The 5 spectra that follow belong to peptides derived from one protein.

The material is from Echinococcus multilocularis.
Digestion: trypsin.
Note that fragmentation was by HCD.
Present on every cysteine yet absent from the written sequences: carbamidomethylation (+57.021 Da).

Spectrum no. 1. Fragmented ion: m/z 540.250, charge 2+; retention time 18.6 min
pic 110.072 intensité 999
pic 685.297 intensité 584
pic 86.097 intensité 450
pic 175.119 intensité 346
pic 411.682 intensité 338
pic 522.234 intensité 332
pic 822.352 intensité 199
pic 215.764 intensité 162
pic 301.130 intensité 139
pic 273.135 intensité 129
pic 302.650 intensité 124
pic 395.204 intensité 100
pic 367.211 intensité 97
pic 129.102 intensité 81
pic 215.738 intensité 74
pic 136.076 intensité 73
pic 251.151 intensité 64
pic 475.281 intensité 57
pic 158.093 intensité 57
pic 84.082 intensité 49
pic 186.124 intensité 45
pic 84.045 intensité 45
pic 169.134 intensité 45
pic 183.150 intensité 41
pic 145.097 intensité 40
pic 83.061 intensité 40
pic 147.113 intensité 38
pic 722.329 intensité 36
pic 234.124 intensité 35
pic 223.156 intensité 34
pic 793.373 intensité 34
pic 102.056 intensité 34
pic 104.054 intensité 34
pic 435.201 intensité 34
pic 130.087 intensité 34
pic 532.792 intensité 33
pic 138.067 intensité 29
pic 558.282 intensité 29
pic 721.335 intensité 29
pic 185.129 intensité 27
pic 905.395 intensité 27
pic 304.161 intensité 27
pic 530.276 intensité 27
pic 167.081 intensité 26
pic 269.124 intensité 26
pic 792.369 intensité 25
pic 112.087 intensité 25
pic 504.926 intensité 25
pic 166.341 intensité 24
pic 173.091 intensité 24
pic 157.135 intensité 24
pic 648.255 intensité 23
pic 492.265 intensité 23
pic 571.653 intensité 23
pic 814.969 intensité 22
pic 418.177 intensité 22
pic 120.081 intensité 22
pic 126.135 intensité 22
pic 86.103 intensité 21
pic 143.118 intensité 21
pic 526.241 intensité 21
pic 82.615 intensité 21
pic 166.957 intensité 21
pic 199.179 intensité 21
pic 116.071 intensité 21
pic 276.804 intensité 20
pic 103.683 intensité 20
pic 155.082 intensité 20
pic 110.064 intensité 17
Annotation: 175.119: y1 +R | 304.161: y2 +E | 435.201: y3 +M | 522.234: y4 +S | 685.297: y5 +Y | 822.352: y6 +H | 411.682: y6^2 | 395.204: b4 | 158.093: y1-NH3 | 418.177: y3-NH3 | 367.211: a4 | 223.156: int. LH-CO | 251.151: int. LH | 273.135: int. HY-CO | 301.130: int. HY | 84.045: immonium E-H2O | 86.097: immonium L/I | 102.056: immonium E | 104.054: immonium M | 110.072: immonium H | 112.087: immonium R-NH3 | 136.076: immonium Y
Likeliest peptide: SGLHYSMER (0.99)

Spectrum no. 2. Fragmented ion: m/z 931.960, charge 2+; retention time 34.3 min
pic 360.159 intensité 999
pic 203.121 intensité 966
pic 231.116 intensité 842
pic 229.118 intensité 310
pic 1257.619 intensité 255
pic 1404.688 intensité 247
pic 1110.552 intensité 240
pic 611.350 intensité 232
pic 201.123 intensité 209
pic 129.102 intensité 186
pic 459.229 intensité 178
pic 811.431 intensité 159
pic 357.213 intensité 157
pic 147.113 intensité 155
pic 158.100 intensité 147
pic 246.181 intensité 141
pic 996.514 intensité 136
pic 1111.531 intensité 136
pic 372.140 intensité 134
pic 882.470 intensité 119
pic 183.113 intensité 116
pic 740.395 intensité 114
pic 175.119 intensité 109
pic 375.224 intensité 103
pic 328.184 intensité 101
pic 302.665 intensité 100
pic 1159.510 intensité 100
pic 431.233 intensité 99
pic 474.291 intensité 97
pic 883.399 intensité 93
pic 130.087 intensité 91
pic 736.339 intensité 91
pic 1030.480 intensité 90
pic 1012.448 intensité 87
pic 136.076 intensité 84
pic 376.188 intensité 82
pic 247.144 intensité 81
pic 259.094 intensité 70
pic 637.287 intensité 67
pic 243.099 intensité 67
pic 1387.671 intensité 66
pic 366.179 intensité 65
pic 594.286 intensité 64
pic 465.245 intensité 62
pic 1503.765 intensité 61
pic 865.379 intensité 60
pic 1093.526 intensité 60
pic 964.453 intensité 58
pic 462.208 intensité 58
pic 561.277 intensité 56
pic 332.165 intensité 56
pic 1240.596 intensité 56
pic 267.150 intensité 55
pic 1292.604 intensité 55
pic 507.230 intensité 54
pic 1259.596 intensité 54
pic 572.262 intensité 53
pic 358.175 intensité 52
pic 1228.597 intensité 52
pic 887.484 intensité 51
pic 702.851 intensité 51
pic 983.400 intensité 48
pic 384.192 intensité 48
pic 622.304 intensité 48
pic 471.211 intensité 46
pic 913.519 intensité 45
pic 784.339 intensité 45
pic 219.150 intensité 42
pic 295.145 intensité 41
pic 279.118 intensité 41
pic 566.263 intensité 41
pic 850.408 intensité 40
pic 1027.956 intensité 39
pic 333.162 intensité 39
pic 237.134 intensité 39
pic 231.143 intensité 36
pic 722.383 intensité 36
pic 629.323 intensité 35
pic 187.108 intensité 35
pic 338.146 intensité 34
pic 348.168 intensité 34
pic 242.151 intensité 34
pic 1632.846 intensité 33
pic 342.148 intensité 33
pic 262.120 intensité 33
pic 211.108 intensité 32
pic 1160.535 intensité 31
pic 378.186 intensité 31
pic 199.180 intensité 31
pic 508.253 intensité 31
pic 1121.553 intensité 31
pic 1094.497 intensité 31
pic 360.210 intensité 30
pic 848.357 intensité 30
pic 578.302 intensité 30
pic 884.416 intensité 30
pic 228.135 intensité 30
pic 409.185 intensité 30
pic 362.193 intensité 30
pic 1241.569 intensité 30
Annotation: 147.113: y1 +K | 246.181: y2 +V | 375.224: y3 +E | 474.291: y4 +V | 611.350: y5 +H | 740.395: y6 +E | 811.431: y7 +A | 882.470: y8 +A | 996.514: y9 +N | 1110.552: y10 +N | 1257.619: y11 +F | 629.323: y11^2 | 1404.688: y12 +F | 702.851: y12^2 | 1503.765: y13 +V | 231.116: b2 +MV | 360.159: b3 +E | 459.229: b4 +V | 129.102: y1-H2O | 130.087: y1-NH3 | 357.213: y3-H2O | 722.383: y6-H2O | 1093.526: y10-NH3 | 1240.596: y11-NH3 | 1387.671: y12-NH3 | 342.148: b3-H2O | 736.339: b13-NH3^2 | 203.121: a2 | 332.165: a3 | 431.233: a4 | 201.123: int. VE-CO | 211.108: int. VE-H2O | 219.150: int. VF-CO | 229.118: int. VE | 237.134: int. HV | 247.144: int. VF | 262.120: int. FN | 267.150: int. FF-CO | 295.145: int. FF | 338.146: int. AEH | 348.168: int. EHV-H2O | 358.175: int. EVF-H2O | 366.179: int. EHV | 376.188: int. EVF | 409.185: int. FFN | 465.245: int. HVEV | 508.253: int. VFFN
Likeliest peptide: MVEVFFNNAAEHVEVK (0.99)

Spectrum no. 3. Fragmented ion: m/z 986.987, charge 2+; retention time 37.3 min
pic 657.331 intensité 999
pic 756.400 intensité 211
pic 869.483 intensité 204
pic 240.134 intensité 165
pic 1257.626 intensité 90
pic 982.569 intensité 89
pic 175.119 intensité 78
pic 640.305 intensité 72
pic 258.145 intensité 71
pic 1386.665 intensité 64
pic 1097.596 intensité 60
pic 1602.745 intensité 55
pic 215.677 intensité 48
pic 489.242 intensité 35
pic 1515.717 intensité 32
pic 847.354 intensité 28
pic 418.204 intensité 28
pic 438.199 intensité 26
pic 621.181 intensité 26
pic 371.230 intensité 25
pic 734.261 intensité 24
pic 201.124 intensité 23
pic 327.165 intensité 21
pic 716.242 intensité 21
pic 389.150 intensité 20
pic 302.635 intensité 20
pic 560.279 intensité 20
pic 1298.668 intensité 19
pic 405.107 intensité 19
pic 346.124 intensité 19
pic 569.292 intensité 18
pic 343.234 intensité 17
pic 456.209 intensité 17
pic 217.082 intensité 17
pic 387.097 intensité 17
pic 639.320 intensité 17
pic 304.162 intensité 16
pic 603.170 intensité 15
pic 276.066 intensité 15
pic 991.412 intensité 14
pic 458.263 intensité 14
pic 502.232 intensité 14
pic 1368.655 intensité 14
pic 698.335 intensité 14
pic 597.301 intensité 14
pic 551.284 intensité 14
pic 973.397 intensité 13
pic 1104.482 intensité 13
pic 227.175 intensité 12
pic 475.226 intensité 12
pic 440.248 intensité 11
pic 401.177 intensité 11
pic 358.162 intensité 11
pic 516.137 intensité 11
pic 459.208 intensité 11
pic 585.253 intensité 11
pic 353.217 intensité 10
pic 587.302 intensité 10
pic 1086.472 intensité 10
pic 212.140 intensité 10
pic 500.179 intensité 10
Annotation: 175.119: y1 +R | 304.162: y2 +E | 418.204: y3 +N | 489.242: y4 +A | 560.279: y5 +A | 657.331: y6 +P | 756.400: y7 +V | 869.483: y8 +L | 982.569: y9 +I | 1097.596: y10 +D | 1257.626: y11 +C | 1386.665: y12 +E | 1515.717: y13 +E | 1602.745: y14 +S | 258.145: b3 +GSL | 371.230: b4 +L | 458.263: b5 +S | 587.302: b6 +E | 991.412: b9 +ECD | 1104.482: b10 +I | 401.177: y3-NH3 | 639.320: y6-H2O | 640.305: y6-NH3 | 1368.655: y12-H2O | 240.134: b3-H2O | 353.217: b4-H2O | 440.248: b5-H2O | 569.292: b6-H2O | 698.335: b7-H2O | 973.397: b9-H2O | 1086.472: b10-H2O | 343.234: a4 | 201.124: int. SL | 217.082: int. SE | 227.175: int. LL | 276.066: int. CD | 346.124: int. SEE | 387.097: int. ECD-H2O | 389.150: int. CDI | 405.107: int. ECD | 459.208: int. LSEE | 502.232: int. CDIL
Likeliest peptide: GSLLSEECDILVPAANER (0.99)

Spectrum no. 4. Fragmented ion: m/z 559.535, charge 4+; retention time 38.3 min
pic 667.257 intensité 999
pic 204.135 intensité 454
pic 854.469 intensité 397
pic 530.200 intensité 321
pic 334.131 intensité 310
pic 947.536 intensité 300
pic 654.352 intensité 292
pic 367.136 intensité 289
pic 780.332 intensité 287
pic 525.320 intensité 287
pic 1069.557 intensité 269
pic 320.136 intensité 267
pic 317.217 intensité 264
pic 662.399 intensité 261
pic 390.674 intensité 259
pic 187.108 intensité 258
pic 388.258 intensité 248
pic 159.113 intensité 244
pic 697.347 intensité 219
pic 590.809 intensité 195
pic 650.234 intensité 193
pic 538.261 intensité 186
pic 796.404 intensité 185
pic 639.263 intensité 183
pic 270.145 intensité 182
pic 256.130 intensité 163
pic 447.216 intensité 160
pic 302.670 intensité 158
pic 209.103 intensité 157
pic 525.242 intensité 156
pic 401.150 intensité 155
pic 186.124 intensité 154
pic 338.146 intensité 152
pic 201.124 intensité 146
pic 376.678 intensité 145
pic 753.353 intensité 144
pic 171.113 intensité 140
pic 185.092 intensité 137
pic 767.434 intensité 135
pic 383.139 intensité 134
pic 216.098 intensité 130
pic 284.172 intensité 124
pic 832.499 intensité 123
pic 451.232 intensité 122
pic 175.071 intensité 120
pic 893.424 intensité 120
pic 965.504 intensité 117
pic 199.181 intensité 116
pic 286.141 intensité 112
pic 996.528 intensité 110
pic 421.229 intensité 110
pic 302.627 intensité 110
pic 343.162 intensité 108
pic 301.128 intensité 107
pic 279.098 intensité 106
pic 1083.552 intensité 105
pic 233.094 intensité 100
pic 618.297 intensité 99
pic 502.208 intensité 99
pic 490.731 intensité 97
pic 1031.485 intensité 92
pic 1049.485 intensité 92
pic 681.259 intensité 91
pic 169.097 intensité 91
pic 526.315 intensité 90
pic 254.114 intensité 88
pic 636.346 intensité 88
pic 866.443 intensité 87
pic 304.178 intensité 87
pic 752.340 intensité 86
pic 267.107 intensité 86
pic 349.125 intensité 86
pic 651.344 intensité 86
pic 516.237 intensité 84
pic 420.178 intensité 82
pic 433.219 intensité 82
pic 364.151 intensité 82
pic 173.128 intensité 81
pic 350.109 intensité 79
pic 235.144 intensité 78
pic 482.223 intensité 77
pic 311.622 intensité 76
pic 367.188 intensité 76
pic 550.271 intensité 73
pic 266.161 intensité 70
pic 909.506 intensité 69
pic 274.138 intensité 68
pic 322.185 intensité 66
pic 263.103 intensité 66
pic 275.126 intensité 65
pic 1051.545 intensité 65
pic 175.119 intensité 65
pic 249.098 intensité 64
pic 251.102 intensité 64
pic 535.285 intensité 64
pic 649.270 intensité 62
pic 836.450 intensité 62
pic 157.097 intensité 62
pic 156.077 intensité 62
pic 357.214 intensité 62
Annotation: 204.135: y2 +GK | 317.217: y3 +L | 159.113: y3^2 | 388.258: y4 +A | 525.320: y5 +H | 654.352: y6 +E | 767.434: y7 +L | 854.469: y8 +S | 1069.557: y10 +SQ | 535.285: y10^2 | 367.136: b3 +DNH | 530.200: b4 +Y | 667.257: b5 +H | 334.131: b5^2 | 780.332: b6 +I | 390.674: b6^2 | 893.424: b7 +L | 447.216: b7^2 | 490.731: b8^2 +S | 186.124: y2-H2O | 187.108: y2-NH3 | 636.346: y6-H2O | 836.450: y8-H2O | 965.504: y9-NH3 | 1051.545: y10-H2O | 349.125: b3-H2O | 350.109: b3-NH3 | 650.234: b5-NH3 | 482.223: b8-NH3^2 | 1049.485: b9-H2O | 525.242: b9-H2O^2 | 618.297: b11-H2O^2 | 639.263: a5 | 173.128: int. LS-CO | 175.071: int. SS | 201.124: int. LS | 209.103: int. HA | 216.098: int. SQ | 249.098: int. EH-H2O | 256.130: int. SSV-H2O | 267.107: int. EH | 274.138: int. SSV | 301.128: int. HY | 320.136: int. EHA-H2O | 322.185: int. HAL | 338.146: int. EHA | 451.232: int. LEHA
Likeliest peptide: DNHYHILSSVSQSLEHALGK (0.99)
Probably co-isolated: AVDGIFQVLR (2+), giving 171.113: b2 | 175.119: y1 | 286.141: b3 | 343.162: b4 | 662.399: y5 | 832.499: y7

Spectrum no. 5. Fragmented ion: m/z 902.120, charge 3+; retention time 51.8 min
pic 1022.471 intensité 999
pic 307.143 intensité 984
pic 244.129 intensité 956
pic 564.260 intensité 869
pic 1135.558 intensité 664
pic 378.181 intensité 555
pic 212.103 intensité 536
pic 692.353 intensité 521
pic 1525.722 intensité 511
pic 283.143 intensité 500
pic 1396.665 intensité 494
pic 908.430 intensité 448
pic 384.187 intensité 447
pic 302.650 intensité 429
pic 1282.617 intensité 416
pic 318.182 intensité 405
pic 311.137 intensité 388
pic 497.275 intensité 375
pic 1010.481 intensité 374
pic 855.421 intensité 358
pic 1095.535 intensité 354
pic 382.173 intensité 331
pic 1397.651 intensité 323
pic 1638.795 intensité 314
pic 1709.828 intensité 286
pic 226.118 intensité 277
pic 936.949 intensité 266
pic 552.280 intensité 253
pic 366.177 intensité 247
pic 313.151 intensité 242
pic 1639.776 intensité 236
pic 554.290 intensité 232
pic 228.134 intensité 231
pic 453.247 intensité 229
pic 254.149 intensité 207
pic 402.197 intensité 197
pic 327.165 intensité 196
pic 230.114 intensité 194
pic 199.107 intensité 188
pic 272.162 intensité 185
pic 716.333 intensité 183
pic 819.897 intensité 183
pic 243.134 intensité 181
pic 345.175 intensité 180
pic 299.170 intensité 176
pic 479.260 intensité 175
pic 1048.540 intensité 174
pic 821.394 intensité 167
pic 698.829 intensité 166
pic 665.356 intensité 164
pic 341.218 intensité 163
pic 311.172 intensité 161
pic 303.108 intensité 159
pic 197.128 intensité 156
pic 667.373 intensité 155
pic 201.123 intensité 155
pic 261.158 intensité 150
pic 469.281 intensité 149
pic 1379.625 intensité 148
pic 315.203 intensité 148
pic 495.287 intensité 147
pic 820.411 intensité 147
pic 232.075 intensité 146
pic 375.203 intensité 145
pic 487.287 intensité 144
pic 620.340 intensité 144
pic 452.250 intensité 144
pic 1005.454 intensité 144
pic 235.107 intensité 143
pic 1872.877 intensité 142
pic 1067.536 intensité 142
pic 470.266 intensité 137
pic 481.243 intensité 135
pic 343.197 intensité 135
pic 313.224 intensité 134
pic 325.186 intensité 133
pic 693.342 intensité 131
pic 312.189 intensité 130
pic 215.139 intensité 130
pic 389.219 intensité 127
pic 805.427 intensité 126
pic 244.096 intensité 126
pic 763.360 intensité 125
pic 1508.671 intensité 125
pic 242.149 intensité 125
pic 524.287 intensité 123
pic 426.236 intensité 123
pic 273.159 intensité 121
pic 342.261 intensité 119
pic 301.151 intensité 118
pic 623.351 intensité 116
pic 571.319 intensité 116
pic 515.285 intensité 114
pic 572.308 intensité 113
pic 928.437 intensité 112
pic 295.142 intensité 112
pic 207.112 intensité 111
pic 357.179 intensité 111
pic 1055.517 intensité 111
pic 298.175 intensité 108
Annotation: 307.143: y2 +CK | 378.181: y3 +A | 564.260: y4 +W | 692.353: y5 +K | 821.394: y6 +E | 908.430: y7 +S | 1022.471: y8 +N | 1135.558: y9 +I | 1282.617: y10 +F | 1396.665: y11 +N | 698.829: y11^2 | 1525.722: y12 +E | 763.360: y12^2 | 1638.795: y13 +L | 819.897: y13^2 | 1709.828: y14 +A | 855.421: y14^2 | 1872.877: y15 +Y | 936.949: y15^2 | 1010.481: y16^2 +F | 1095.535: y18^2 +GL | 244.129: b3 +TAA | 345.175: b4 +T | 402.197: b5 +G | 515.285: b6 +L | 572.308: b7 +G | 1005.454: y8-NH3 | 1379.625: y11-NH3 | 1508.671: y12-NH3 | 928.437: y15-NH3^2 | 226.118: b3-H2O | 327.165: b4-H2O | 384.187: b5-H2O | 497.275: b6-H2O | 554.290: b7-H2O | 667.373: b8-H2O | 1048.540: b11-H2O | 487.287: a6 | 207.112: int. YA-CO | 212.103: int. ATG-H2O | 215.139: int. LE-CO | 228.134: int. IN | 230.114: int. ATG | 232.075: int. AC | 235.107: int. YA | 243.134: int. LE | 254.149: int. TGL-H2O | 261.158: int. LF | 272.162: int. TGL | 283.143: int. FY-CO | 301.151: int. AATG | 311.137: int. FY | 318.182: int. GLF | 341.218: int. GLGL | 343.197: int. ATGL | 357.179: int. LEN | 375.203: int. NFI | 382.173: int. FYA | 481.243: int. GLFY
Likeliest peptide: TAATGLGLFYALENFINSEKWACK (0.99)

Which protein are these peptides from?
Glutamate dehydrogenase (A0A068Y8H1).

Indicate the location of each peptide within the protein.
MVEVFFNNAAEHVEVK (35-50), TAATGLGLFYALENFINSEKWACK (235-258), GSLLSEECDILVPAANER (336-353), DNHYHILSSVSQSLEHALGK (428-447), SGLHYSMER (472-480).

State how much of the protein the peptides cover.
87 of its 522 residues (17%).